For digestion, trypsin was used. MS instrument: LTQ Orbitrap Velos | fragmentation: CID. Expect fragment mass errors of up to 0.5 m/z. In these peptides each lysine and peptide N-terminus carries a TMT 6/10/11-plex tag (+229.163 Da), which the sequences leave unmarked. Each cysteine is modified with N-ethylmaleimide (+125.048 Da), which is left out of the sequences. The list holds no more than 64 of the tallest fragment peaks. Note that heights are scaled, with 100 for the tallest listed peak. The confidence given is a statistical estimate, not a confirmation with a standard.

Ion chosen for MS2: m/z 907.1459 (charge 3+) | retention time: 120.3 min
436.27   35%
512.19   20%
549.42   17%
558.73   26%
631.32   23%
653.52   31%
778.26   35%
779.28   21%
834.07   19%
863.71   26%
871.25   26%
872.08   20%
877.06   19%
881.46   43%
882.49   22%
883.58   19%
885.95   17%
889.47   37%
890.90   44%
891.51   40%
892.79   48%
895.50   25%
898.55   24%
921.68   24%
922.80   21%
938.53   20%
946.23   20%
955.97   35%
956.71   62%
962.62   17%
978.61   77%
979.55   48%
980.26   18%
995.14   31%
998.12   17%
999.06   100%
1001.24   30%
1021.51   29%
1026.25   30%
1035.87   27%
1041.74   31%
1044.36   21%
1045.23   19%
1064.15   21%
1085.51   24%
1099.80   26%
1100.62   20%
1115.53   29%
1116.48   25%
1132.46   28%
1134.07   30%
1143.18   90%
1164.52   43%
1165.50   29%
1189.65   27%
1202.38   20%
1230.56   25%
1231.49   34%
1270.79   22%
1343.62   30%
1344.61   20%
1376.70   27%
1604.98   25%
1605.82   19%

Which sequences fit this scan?
INPVCPADLVIDHSIQVDFNR
P(correct): 0.99
Competing matches: none found

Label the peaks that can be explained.
436.27,y3
653.52,b4
778.26,y6
779.28,y6 M+1
881.46,b5
882.49,b5 M+1
891.51,y7
962.62,b15-H2O²⁺
978.61,y8 or b6
1035.87,b16²⁺
1085.51,b17²⁺
1115.53,y9
1116.48,y9 M+1
1132.46,y19²⁺
1164.52,b8
1165.50,b8 M+1
1230.56,y10
1343.62,y11
1344.61,y11 M+1
1376.70,b10
1604.98,b12
1605.82,b12 M+1

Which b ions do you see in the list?
b4, b5, b8, b10, b12, b16 and b17.